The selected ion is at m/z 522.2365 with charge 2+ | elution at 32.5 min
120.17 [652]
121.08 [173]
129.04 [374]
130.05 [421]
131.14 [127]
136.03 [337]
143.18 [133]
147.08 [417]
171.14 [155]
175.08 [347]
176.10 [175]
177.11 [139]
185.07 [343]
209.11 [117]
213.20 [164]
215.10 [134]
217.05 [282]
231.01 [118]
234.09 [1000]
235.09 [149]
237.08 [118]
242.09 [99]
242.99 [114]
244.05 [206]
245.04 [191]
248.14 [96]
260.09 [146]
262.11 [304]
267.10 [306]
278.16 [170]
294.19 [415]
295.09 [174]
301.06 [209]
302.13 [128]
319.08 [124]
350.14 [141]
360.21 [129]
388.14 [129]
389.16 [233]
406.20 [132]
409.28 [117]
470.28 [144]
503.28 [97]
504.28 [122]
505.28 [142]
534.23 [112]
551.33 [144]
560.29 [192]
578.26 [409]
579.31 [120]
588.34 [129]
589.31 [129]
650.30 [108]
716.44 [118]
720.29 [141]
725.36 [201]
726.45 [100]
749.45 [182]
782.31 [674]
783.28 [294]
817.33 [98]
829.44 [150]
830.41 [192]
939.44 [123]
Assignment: NFGFGDQMK (confidence 0.99)
PTMs: none | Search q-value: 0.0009 | Neutral mass: 1042.458 Da | Order not shown by the fragments: N1-F2, G5-D6
Peak labels: imm(F) (120.17), y(1)-H2O (129.04), y(1)-NH3 (130.05), y(1) (147.08), a(2) (234.09), b(2)-H2O (244.05), y(2)-H2O (260.09), b(2) (262.11), y(2) (278.16), b(3)-H2O (301.06), b(3) (319.08), y(3)-NH3 (389.16), y(3) (406.20), b(5)-H2O (505.28), y(5)-H2O (560.29), y(5) (578.26), y(5) isotope (579.31), y(6) (725.36), y(6) isotope (726.45), y(7) (782.31), y(7) isotope (783.28)

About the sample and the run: Sample origin: Sus scrofa domesticus. Sample conditions: strain: Yorkshire; material: seminal plasma extracellular vesicles; extract: ultracentrifugation-isolated vesicles, urea lysis, FASP trypsin digest. The protease used was trypsin. Acquisition details: instrument Orbitrap Fusion, fragmentation HCD. MS2 resolution: low (0.5 m/z tolerance).